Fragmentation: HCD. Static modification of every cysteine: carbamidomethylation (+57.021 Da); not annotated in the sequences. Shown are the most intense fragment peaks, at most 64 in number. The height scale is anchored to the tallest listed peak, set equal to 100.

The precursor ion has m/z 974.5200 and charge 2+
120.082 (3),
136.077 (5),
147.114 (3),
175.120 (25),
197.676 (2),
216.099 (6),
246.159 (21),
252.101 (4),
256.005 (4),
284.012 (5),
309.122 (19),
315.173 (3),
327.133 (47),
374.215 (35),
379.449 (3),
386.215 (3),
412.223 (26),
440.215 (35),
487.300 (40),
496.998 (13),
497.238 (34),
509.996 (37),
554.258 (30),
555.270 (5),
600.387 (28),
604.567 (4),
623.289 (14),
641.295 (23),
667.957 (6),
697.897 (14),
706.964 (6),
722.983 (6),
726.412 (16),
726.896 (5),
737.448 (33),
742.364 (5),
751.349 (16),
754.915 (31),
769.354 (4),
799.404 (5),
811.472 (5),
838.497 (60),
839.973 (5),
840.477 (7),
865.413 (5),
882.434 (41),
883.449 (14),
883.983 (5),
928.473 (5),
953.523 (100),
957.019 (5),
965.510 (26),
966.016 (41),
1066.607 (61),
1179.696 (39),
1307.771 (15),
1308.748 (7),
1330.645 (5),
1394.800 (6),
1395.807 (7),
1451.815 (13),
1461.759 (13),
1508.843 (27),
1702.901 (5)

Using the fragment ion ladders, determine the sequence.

The precursor appears at m/z 974.5200 with charge 2+; its neutral mass is 1947.025 Da.

y series from the C-terminal end, starting value H2O + H+ (19.018):
y1 175.120: +156.102 = R
y2 246.159: +71.039 = A
y3 374.215: +128.056 = Q
y4 487.300: +113.085 = L/I
y5 600.387: +113.087 = L/I
y6 737.448: +137.061 = H
y7 838.497: +101.049 = T
y8 953.523: +115.026 = D
y9 1066.607: +113.084 = L/I
y10 1179.696: +113.089 = L/I
y11 1307.771: +128.075 = Q
y12 1394.800: +87.029 = S
y13 1451.815: +57.015 = G
y14 1508.843: +57.028 = G
Final y -> MH+: 439.19 = an unresolved gap

b series read N-terminus first; origin at a proton (1.007):
b ion 327.133: +326.126 = tentatively Y + Y
b ion 440.215: +113.082 = L/I
b ion 497.238: +57.023 = G
b ion 554.258: +57.020 = G
b ion 641.295: +87.037 = S
b ion 769.354: +128.059 = Q
b ion 882.434: +113.080 = L/I

Sequence with mass gaps: <gap 326.126>LGGSQLLDTHLLQAR. Any L could be I.

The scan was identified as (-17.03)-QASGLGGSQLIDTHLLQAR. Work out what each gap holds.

(-17.03)-QASG weighs 326.123, for the gap of 326.126.
Total: 1947.017 Da calculated, 1947.025 Da from the precursor.

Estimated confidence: secure, 99%
Annotated peaks:
m/z 175.12: y1
m/z 216.10: int. SQ
m/z 246.16: y2
m/z 252.10: b3-18
m/z 309.12: b4-18
m/z 327.13: b4
m/z 374.22: y3
m/z 412.22: a5
m/z 440.22: b5
m/z 487.30: y4
m/z 497.24: b6
m/z 554.26: b7
m/z 600.39: y5
m/z 623.29: b8-18
m/z 641.30: b8
m/z 697.90: y12^2
m/z 726.41: y13^2
m/z 737.45: y6
m/z 751.35: b9-18
m/z 754.92: y14^2
m/z 769.35: b9
m/z 811.47: y15^2
m/z 838.50: y7
m/z 839.97: y16^2
m/z 840.48: y16^2+i
m/z 865.41: b10-17
m/z 882.43: b10
m/z 953.52: y8
m/z 965.51: precursor-18^2
m/z 966.02: precursor-17^2
m/z 1066.61: y9
m/z 1179.70: y10
m/z 1307.77: y11
m/z 1330.65: b14-18
m/z 1394.80: y12
m/z 1395.81: y12+i
m/z 1451.82: y13
m/z 1461.76: b15
m/z 1508.84: y14
m/z 1702.90: b17